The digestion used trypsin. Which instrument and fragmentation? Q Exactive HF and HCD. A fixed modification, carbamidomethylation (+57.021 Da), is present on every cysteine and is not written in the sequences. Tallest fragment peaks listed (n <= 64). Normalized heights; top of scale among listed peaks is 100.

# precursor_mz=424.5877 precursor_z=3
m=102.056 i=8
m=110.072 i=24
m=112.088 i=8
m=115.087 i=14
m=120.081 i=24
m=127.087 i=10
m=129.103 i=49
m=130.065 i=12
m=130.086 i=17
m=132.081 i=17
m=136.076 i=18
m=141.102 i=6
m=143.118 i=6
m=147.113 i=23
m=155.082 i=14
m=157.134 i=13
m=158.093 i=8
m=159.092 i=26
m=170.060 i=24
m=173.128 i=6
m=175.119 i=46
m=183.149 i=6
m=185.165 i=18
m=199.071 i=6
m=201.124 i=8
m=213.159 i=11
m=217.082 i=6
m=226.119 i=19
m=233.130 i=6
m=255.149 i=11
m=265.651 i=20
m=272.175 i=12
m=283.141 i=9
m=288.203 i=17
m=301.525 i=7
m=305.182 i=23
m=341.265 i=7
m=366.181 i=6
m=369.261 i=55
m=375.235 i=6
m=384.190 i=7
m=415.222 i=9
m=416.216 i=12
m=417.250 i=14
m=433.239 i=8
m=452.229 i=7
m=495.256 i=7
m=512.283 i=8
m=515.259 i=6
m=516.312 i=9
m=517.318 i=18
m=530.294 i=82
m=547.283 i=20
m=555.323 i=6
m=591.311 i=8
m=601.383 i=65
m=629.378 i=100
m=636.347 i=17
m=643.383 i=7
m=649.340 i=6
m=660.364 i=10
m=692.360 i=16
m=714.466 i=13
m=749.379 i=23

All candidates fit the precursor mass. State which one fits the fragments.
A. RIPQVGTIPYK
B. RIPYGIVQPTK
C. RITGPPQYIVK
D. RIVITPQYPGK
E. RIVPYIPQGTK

E, i.e. RIVPYIPQGTK. b and y ions matched to peaks: 1 for A, 1 for B, 1 for C, 2 for D and 8 for E.

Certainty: 0.99
Peak identities: 112.09 = Imm-R-NH3 | 127.09 = b2-NH3^2 | 129.10 = y1-H2O | 130.09 = y1-NH3 | 136.08 = Imm-Y | 147.11 = y1 | 265.65 = y5^2 | 283.14 = int PQG | 305.18 = y3 | 341.27 = a3 | 369.26 = b3 | 384.19 = int PQGT | 416.22 = y4-NH3 | 433.24 = y4 | 512.28 = y5-H2O | 530.29 = y5 | 601.38 = a5 | 629.38 = b5 | 643.38 = y6